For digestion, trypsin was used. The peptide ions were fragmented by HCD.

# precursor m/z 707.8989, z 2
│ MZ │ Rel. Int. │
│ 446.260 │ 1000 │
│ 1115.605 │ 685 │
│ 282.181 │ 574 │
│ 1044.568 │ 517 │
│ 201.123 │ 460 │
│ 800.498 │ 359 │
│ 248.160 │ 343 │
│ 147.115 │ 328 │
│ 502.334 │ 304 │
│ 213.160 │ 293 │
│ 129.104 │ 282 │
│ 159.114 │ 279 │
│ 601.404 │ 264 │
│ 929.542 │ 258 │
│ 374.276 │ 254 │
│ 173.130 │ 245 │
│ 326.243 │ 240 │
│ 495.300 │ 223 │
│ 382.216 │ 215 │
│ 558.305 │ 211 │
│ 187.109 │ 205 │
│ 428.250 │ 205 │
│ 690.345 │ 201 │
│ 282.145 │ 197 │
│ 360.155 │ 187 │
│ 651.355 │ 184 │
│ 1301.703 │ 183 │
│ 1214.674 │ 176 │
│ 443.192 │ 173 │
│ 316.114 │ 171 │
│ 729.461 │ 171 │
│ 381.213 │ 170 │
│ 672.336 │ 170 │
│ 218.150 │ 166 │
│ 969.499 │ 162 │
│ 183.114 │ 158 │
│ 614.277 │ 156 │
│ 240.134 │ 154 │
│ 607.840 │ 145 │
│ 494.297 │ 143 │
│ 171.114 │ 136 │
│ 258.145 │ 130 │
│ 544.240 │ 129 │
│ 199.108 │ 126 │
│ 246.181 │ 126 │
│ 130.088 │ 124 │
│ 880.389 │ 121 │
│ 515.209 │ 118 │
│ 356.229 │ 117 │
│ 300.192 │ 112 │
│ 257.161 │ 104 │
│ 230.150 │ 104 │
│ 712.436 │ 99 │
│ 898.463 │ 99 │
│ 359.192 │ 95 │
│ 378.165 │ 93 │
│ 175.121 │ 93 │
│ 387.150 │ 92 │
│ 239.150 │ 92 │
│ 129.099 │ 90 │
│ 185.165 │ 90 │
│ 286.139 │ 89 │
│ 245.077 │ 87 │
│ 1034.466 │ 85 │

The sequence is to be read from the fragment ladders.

Precursor neutral mass is 1413.783 Da (m/z 707.8989, charge state 2+).

We read the y series from the C-terminus, starting from water plus a proton (19.018):
y1 147.115: +128.097 = K
y2 246.181: +99.066 = V
y3 374.276: +128.095 = K
y4 502.334: +128.058 = Q
y5 601.404: +99.070 = V
y6 729.461: +128.057 = Q
y7 800.498: +71.037 = A
y8 929.542: +129.044 = E
y9 1044.568: +115.026 = D
y10 1115.605: +71.037 = A
y11 1214.674: +99.069 = V
y12 1301.703: +87.029 = S
The gap from the last y ion to the whole peptide (MH+) is 113.09, which corresponds to L/I

With a proton (1.007) as the starting point, the b ladder from the N-terminus reads:
b2 201.123: +200.116 = perhaps L/I + S, or T + V (order unknown)
b3 300.192: +99.069 = V

So the match is ISVADEAQVQKVK, and its mass works out to 1413.783 Da. The ladders do not distinguish L from I.

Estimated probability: 99%
Fragment annotation: 1115.605 y10; 282.181 b3-H2O; 1044.568 y9; 201.123 b2; 800.498 y7; 147.115 y1; 502.334 y4; 129.104 y1-H2O; 159.114 SV-CO internal; 601.404 y5; 929.542 y8; 374.276 y3; 173.130 a2; 558.305 y10^2; 187.109 SV internal; 651.355 y12^2; 1301.703 y12; 1214.674 y11; 316.114 ADE internal; 729.461 y6; 183.114 b2-H2O; 240.134 SVA-H2O internal; 607.840 y11^2; 171.114 VA internal; 258.145 SVA internal; 246.181 y2; 130.088 y1-NH3; 356.229 VQK internal; 300.192 b3; 257.161 QK internal; 712.436 y6-NH3; 387.150 ADEA internal; 286.139 VAD internal; 245.077 DE internal